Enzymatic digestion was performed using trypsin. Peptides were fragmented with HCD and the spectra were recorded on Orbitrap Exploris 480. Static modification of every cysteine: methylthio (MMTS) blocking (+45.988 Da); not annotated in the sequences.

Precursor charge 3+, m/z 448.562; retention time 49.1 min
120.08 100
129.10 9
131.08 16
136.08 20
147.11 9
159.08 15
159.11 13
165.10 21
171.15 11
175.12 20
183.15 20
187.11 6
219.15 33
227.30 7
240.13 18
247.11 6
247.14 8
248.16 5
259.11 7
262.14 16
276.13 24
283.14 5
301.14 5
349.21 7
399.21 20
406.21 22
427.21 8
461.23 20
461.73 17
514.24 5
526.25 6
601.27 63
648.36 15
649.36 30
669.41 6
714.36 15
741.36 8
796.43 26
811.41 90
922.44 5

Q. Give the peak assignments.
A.
- 175.12: y1
- 399.21: y3
- 514.24: y4
- 601.27: y5
- 301.14: y5(2+)
- 714.36: y6
- 811.41: y7
- 406.21: y7(2+)
- 159.08: b2
- 922.44: y8-NH3
- 461.23: y8-H2O(2+)
- 461.73: y8-NH3(2+)
- 240.13: b3-H2O
- 131.08: a2
- 159.11: internal SV-CO
- 187.11: internal SV
- 219.15: internal VF-CO
- 247.14: internal VF
- 276.13: internal FQ
- 120.08: imm F

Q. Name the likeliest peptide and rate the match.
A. ASVFQPISDSHR (0.99)

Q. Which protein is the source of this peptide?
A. Dolichyl-diphosphooligosaccharide--protein glycosyltransferase subunit 2 (RPN2, Q93Z16), residues 22 to 33; the same sequence is also encoded elsewhere (other genes: 5).

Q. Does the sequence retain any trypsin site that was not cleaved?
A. No missed sites.